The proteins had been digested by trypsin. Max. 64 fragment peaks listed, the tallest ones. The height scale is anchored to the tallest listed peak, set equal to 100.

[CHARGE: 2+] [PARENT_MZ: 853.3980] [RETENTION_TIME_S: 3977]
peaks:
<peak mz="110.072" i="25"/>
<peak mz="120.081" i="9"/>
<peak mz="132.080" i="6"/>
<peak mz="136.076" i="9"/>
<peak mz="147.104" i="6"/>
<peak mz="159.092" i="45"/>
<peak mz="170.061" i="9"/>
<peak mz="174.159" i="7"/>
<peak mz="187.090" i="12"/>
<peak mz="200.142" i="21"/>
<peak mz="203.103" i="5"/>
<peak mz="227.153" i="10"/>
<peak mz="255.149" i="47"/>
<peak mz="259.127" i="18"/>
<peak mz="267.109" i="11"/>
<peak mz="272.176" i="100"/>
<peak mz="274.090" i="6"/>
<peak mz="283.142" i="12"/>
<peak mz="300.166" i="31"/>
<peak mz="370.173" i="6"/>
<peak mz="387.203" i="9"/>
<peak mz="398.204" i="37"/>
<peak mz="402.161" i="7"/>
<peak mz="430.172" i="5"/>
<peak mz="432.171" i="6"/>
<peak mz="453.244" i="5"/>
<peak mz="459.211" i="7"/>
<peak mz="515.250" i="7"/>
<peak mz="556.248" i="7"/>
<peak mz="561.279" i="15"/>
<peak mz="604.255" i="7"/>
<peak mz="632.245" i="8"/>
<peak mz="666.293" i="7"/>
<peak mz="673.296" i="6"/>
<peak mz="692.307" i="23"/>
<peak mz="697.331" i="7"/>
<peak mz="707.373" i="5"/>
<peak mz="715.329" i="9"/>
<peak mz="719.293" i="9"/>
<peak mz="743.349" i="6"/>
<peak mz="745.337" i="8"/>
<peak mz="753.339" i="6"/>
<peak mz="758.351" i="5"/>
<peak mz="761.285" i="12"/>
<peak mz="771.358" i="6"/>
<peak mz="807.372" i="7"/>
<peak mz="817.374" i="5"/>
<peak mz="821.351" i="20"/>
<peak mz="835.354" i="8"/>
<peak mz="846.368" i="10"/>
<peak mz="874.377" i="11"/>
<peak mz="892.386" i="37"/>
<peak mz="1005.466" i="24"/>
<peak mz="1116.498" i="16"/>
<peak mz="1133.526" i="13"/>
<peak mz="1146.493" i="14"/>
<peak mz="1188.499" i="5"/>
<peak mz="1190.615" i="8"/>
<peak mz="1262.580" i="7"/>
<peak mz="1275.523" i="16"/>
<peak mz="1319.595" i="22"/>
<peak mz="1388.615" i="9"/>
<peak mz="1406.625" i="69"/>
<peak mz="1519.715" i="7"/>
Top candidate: WLSGEQLAEMYHEL (firm, 99%)
Modifications: none
Elemental formula: C77H112N18O24S
Calculated mass: 1704.7818 Da
Mass error: -0.2 ppm
Explained intensity: 55%
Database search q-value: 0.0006
Termini: one end was not made by the enzyme
Order not shown by the fragments: M10-Y11, H12-L14
Identified fragments:
a2: 272.176
y12: 1406.625
imm W: 159.092
y3: 398.204
y7: 892.386
imm H: 110.072
y8: 1005.466
y5: 692.307
y11: 1319.595
y6: 821.351
y9-NH3: 1116.498
y9: 1133.526
y7-H2O: 874.377
int(HE): 267.109
y12-H2O: 1388.615
imm Y: 136.076
b3: 387.203
y13: 1519.715
int(SGEQ): 402.161
y10: 1262.580
int(MYH): 432.171
int(YHE): 430.172